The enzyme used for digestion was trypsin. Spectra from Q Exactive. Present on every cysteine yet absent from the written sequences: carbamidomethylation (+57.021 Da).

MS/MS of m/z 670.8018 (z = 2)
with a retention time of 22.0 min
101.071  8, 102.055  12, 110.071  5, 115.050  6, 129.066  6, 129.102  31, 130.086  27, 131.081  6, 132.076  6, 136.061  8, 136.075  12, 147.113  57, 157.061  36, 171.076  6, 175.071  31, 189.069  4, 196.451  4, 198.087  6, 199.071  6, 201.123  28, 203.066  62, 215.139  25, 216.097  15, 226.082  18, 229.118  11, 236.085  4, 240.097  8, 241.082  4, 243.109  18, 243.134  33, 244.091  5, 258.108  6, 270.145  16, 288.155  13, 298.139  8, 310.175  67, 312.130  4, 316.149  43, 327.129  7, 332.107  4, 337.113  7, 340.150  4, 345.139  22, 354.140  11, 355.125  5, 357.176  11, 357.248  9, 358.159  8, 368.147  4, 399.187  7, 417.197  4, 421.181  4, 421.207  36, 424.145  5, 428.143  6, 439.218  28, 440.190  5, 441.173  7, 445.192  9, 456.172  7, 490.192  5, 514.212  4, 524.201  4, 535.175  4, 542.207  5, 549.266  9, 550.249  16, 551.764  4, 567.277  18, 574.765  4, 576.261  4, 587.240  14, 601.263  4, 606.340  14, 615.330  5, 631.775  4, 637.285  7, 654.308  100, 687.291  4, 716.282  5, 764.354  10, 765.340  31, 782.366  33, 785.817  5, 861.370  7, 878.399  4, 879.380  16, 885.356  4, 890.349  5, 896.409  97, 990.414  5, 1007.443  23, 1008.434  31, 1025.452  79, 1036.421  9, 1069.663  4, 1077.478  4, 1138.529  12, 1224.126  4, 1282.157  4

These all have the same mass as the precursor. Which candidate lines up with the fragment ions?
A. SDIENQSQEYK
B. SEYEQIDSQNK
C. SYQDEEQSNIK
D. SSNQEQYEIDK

Candidate A, SDIENQSQEYK. Matched fragment ions of the b and y series: 13 for A, 1 for B, 1 for C and 2 for D.

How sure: 0.99
Marked peaks: 101.071 (immonium Q); 102.055 (immonium E); 129.102 (y1-H2O); 130.086 (y1-NH3); 136.075 (immonium Y); 147.113 (y1); 175.071 (a2); 198.087 (internal QS-H2O); 201.123 (internal DI-CO); 203.066 (b2); 215.139 (internal IE-CO); 216.097 (internal QS); 226.082 (internal EN-H2O); 229.118 (internal DI); 240.097 (internal QE-H2O); 243.109 (internal NQ); 243.134 (internal IE); 244.091 (internal EN); 258.108 (internal QE); 288.155 (a3); 298.139 (b3-H2O); 310.175 (y2); 316.149 (b3); 327.129 (internal SQE-H2O); 340.150 (internal DIE-H2O); 345.139 (internal SQE); 357.176 (internal IEN); 358.159 (internal DIE); 417.197 (a4); 421.207 (y3-H2O); 439.218 (y3); 440.190 (y7-NH3++); 445.192 (b4); 542.207 (b5-NH3); 549.266 (y4-H2O); 550.249 (y4-NH3); 567.277 (y4); 637.285 (y5-NH3); 654.308 (y5); 687.291 (b6); 764.354 (y6-H2O); 765.340 (y6-NH3); 782.366 (y6); 878.399 (y7-H2O); 879.380 (y7-NH3); 885.356 (b8-NH3); 896.409 (y7); 1007.443 (y8-H2O); 1008.434 (y8-NH3); 1025.452 (y8); 1138.529 (y9)